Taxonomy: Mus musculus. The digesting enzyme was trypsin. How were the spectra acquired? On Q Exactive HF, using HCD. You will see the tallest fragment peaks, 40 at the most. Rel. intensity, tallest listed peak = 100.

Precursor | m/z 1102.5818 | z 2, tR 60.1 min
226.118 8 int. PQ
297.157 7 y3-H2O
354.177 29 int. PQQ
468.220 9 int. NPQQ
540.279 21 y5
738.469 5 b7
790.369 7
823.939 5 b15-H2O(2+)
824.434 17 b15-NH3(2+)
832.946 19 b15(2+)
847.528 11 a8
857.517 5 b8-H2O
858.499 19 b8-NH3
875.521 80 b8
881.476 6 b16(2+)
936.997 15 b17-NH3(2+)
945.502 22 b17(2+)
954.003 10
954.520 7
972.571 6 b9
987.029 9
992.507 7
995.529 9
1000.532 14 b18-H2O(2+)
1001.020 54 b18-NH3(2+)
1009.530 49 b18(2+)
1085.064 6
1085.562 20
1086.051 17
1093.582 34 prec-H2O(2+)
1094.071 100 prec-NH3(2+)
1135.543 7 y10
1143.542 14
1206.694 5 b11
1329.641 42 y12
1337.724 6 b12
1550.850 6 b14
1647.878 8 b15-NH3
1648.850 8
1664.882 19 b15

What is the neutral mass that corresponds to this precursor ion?
Using (m/z − 1.00728) × 2, the mass is 2203.149 Da.

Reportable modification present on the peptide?
None to report.

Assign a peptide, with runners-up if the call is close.
QRIGLLGHPPHMNVNPQQPA
Estimated confidence: 99%